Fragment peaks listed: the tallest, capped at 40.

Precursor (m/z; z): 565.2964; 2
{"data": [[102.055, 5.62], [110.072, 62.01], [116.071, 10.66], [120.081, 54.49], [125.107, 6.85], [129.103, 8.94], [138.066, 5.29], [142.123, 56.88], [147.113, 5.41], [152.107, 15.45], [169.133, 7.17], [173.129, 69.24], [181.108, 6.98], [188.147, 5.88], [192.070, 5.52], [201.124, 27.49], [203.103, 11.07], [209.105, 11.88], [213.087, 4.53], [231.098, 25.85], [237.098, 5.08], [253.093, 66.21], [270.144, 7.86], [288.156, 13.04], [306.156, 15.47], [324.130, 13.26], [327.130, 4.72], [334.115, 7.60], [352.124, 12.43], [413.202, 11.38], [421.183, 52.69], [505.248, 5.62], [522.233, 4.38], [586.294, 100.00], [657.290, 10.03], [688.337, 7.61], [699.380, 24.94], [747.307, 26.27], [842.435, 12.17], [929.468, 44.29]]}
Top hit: SLSE[+14.0157]LPENAR, probability 0.40
Fragment matches:
m/z 586.294: y(5)
m/z 699.380: y(6)
m/z 842.435: y(7)
m/z 929.468: y(8)
m/z 201.124: b(2)
m/z 288.156: b(3)
m/z 270.144: b(3)-H2O
m/z 413.202: b(4)-H2O
m/z 173.129: a(2)
m/z 102.055: imm(E)

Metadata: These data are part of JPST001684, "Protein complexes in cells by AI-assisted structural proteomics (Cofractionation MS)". Derived from Bacillus subtilis subsp. subtilis str. 168. B. subtilis 168 cells crosslinked in cell with DSSO or untreated, lysed, native size-exclusion co-fractionation, trypsin digestion, C18 cleanup; label-free LC-MS/MS on Q Exactive HF with Ultimate 3000, 90 min gradient; MaxQuant peak lists. The sample: strain: 168. The protease here was trypsin.